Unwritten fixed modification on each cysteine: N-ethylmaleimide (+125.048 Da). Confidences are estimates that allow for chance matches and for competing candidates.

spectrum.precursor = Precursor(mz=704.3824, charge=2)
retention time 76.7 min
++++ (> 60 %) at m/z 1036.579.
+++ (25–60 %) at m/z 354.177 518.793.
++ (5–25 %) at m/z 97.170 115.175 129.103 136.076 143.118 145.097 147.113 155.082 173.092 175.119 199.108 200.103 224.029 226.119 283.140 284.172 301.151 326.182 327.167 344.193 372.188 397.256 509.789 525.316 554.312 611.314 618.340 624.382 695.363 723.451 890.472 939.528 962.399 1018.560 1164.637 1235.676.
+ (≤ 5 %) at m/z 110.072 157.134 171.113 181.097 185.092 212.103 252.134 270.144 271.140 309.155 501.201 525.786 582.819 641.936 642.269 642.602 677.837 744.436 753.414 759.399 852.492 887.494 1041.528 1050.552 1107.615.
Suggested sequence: ATAGAPSEVVQLHK (prob. 0.99)
Chemical formula: C61H102N18O20; Mass error: -1.1 ppm; Explained intensity: 72%; Bond coverage: 12 of 13; Organism: Drosophila melanogaster
Peak identities:
y9 1036.579
y9++ 518.793
b5-H2O 354.177
b4 301.151
b5 372.188
a5 344.193
y12++ 618.340
b4-H2O 283.140
y1-H2O 129.103
b2-H2O 155.082
y11 1164.637
b3-H2O 226.119
y8 939.528
b2 173.092
AGA internal 200.103
a2 145.097
y2 284.172
y10++ 554.312
y1 147.113
y12 1235.676
y6 723.451
y3 397.256
y5 624.382
y4 525.316
y9-H2O 1018.560
y9-H2O++ 509.789
y11++ 582.819
immonium H 110.072
y7 852.492
y10 1107.615
PS internal 185.092

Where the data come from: Derived from Drosophila melanogaster. Recorded for this sample: strain: S2R+; material: cells; genotype: control knockdown (lacZ dsRNA). Proteolysis was carried out with trypsin. Run on Q Exactive Plus, fragmented with HCD.